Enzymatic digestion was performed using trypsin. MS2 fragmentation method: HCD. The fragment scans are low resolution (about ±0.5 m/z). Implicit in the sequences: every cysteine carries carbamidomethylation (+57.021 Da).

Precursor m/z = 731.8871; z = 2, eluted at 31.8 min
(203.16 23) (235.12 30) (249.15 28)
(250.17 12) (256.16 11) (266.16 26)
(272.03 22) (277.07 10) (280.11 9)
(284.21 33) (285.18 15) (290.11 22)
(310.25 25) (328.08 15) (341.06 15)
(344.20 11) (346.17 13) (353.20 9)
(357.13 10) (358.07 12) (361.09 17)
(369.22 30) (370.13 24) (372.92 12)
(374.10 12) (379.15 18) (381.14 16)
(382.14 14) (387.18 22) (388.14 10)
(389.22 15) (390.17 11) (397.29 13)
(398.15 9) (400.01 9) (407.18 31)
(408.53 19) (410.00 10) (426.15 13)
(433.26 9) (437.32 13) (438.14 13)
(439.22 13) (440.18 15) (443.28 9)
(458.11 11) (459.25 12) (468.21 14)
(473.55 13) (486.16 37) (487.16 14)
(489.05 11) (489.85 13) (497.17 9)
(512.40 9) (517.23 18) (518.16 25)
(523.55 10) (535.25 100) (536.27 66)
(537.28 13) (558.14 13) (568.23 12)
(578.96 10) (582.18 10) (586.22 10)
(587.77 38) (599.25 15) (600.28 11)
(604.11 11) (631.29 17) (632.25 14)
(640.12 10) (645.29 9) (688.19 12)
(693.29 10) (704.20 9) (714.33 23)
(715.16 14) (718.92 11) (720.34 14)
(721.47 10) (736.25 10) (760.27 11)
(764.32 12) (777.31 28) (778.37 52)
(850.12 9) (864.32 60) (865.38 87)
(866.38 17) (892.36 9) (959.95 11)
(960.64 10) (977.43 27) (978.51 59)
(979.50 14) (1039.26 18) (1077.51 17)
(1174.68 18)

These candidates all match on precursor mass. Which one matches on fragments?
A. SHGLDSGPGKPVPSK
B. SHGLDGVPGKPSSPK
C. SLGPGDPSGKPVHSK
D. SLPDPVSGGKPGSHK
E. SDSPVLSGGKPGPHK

SDSPVLSGGKPGPHK, candidate E.

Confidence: 0.99
Peak labels: 203.16 -> b2; 266.16 -> y2-H2O; 272.03 -> b3-H2O; 284.21 -> y2; 290.11 -> b3; 369.22 -> b4-H2O; 381.14 -> y3; 387.18 -> b4; 458.11 -> a5; 468.21 -> b5-H2O; 486.16 -> b5; 487.16 -> b5 13C; 517.23 -> y5-H2O; 535.25 -> y5; 587.77 -> y12^2; 599.25 -> b6; 645.29 -> y6-H2O; 720.34 -> y7; 777.31 -> y8; 864.32 -> y9; 977.43 -> y10